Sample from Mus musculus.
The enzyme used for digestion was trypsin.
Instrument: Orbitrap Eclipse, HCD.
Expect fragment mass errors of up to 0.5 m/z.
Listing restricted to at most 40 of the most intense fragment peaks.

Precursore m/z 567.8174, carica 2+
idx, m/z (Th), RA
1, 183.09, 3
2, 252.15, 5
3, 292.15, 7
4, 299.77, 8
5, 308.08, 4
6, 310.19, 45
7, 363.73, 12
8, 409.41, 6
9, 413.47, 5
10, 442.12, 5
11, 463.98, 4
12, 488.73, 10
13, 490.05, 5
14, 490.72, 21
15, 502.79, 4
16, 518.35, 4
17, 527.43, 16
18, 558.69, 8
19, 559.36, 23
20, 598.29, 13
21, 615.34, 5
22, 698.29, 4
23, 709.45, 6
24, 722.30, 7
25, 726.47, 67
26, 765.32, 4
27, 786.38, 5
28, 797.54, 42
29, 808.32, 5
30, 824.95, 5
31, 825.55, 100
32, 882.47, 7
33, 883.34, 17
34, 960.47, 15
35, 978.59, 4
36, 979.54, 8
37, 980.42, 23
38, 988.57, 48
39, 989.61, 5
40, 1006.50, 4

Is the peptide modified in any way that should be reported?
No modification to report.

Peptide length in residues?
It has 9 residues.

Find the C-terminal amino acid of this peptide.
Lysine, i.e. K.

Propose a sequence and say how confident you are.
RLQEAQVYK (confident)

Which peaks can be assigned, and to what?
252.15 -> b_2-H2O, 292.15 -> y_2-H2O, 310.19 -> y_2, 363.73 -> b_6(2+), 409.41 -> y_3, 490.05 -> y_8(2+), 527.43 -> b_4, 558.69 -> precursor-H2O(2+), 598.29 -> b_5, 709.45 -> b_6-NH3, 726.47 -> b_6, 825.55 -> b_7, 960.47 -> y_8-H2O or a_8, 978.59 -> y_8, 988.57 -> b_8, 989.61 -> b_8 iso1

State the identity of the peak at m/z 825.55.
m/z 825.55: b_7, the first 7 residues (RLQEAQV), charge 1+.

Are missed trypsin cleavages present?
The peptide has 1, after R1.

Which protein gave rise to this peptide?
Tetratricopeptide repeat protein 9C (Ttc9c, Q810A3), residues 4 to 12.